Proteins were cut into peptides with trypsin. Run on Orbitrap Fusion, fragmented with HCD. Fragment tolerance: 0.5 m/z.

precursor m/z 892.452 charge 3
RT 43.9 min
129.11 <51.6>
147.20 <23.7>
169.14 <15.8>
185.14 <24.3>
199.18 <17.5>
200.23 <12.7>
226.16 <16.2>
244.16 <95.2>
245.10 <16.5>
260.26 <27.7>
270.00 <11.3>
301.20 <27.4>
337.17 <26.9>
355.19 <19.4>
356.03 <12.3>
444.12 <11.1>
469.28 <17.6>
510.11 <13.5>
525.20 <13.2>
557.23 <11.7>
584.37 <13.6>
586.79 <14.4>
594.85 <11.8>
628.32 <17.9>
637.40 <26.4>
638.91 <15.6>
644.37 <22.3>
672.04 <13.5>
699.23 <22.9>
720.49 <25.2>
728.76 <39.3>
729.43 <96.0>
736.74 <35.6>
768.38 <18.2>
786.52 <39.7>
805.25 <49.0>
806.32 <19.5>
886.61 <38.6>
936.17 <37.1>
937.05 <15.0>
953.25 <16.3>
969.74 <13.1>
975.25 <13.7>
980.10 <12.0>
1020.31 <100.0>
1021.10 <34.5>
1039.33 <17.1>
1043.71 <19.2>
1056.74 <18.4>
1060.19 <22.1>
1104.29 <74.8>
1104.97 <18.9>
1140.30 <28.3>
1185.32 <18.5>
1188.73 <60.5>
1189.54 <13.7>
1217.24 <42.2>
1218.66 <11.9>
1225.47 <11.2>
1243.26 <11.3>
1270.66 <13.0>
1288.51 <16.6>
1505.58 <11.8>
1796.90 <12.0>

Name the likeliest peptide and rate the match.
1. KATPAPAPAPEDELDESEKALAAEPK [0.98]

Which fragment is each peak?
y1-H2O = 129.11, y1 = 147.20, y2 = 244.16, b3 = 301.20, y3-H2O = 355.19, y4 = 444.12, b5 = 469.28, y11++ = 586.79, y6 = 628.32, b7 = 637.40, y12++ = 644.37, y7 = 699.23, y21+++ = 736.74, b9 = 805.25, b9 iso1 = 806.32, prec-H2O+++ = 886.61, y17++ = 936.17, b19-H2O++ = 980.10, y19++ = 1020.31, y10 = 1043.71, y21++ = 1104.29, y12-NH3 = 1270.66

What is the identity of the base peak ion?
At m/z 1020.31 the ion is y19++, which denotes the last 19 residues (PAPEDELDESEKALAAEPK), charge 2+.